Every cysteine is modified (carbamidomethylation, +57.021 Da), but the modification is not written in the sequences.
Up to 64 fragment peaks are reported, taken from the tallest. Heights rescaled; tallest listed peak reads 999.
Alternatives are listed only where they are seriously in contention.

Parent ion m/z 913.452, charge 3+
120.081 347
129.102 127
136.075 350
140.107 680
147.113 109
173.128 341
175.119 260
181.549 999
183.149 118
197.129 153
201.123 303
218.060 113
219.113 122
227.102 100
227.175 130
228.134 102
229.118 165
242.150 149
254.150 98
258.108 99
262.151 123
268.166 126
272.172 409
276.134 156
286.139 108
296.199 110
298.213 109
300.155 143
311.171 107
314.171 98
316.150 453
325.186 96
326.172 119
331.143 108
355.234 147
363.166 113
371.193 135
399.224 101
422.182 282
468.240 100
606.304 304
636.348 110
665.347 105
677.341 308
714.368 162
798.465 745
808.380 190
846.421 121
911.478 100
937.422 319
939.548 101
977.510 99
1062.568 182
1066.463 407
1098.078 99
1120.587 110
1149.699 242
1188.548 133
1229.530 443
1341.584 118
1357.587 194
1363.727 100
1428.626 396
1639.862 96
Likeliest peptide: SLDLDGIIAEVK[Propionyl]AQYEEMAK[Propionyl]CSR, 85% or other, 15%
Modified residues: propionylation on K12 and propionylation on K20
Molecular formula: C117H192N30O41S2
Intensity explained: 43%
Bond coverage: 14 of 22
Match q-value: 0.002
Protein: Keratin, type II cytoskeletal 7 (KRT7, P08729)
Observed mass: 2737.334 Da
Ion assignments:
120.081 347 ?
129.102 127 ?
136.075 350 immonium Y
140.107 680 ?
147.113 109 ?
173.128 341 a2
175.119 260 y1
181.549 999 ?
183.149 118 ?
197.129 153 ?
201.123 303 b2
218.060 113 ?
219.113 122 ?
227.102 100 ?
227.175 130 ?
228.134 102 ?
229.118 165 ?
242.150 149 ?
254.150 98 ?
258.108 99 ?
262.151 123 y2
268.166 126 ?
272.172 409 ?
276.134 156 ?
286.139 108 int(LDG)
296.199 110 ?
298.213 109 int(IIA)
300.155 143 int(AEV)
311.171 107 ?
314.171 98 int(IAE)
316.150 453 b3
325.186 96 ?
326.172 119 ?
331.143 108 ?
355.234 147 int(VK[Propionyl]A)
363.166 113 int(AQY)
371.193 135 ?
399.224 101 int(LDGI)
422.182 282 y3
468.240 100 ?
606.304 304 y4
636.348 110 ?
665.347 105 ?
677.341 308 y5
714.368 162 b7
798.465 745 ?
808.380 190 y6
846.421 121 ?
911.478 100 ?
937.422 319 y7
939.548 101 ?
977.510 99 ?
1062.568 182 ?
1066.463 407 y8
1098.078 99 ?
1120.587 110 ?
1149.699 242 ?
1188.548 133 ?
1229.530 443 y9
1341.584 118 ?
1357.587 194 y10
1363.727 100 ?
1428.626 396 y11
1639.862 96 ?

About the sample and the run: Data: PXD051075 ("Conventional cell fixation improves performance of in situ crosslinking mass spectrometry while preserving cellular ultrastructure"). The study covers Escherichia coli and Homo sapiens. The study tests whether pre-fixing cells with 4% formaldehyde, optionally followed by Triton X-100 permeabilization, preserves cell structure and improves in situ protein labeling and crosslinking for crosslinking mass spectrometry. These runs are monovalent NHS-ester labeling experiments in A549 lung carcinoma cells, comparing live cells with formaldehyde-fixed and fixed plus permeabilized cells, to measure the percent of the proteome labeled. Recorded for this sample: strain: A549; material: cells; treatment: 4% formaldehyde fixation; dose: 1 mM labeling reagent; time: 30 min labeling; medium: Ham's F-12K with 10% FBS. enzyme=trypsin. Recorded with HCD fragmentation (instrument: Orbitrap Eclipse).